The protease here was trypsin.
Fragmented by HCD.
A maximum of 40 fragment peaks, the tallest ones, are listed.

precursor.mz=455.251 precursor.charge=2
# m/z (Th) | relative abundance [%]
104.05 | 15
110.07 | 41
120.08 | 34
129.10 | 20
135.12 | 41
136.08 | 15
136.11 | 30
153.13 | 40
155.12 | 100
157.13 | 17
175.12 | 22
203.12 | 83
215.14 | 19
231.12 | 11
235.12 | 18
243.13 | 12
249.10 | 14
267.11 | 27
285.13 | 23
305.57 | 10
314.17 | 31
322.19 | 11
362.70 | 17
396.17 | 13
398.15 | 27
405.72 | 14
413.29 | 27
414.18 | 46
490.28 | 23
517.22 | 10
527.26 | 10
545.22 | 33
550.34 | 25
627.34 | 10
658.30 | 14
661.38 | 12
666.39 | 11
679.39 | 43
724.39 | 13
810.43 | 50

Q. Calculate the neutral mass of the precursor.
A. The m/z less the proton mass (1.00728), all multiplied by 2, is 908.487 Da.

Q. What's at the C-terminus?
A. K = lysine.

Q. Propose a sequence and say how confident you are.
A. VMEHFIK[Label:13C(6)] (high)

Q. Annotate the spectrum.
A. Imm-M 104.05 | Imm-H 110.07 | Imm-F 120.08 | y1-H2O 135.12 | y1-NH3 136.11 | y1 153.13 | a2 203.12 | b2 231.12 | int(EH-H2O) 249.10 | int(EH) 267.11 | int(HF) 285.13 | int(EHF-H2O) 396.17 | int(MEH) 398.15 | y6++ 405.72 | y3 413.29 | int(EHF) 414.18 | int(EHFI) 527.26 | int(MEHF) 545.22 | y4 550.34 | y5-H2O 661.38 | y5 679.39 | y6 810.43

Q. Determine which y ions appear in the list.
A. y1, y3, y4, y5 and y6.

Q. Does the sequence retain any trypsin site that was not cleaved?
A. Missed sites: 0.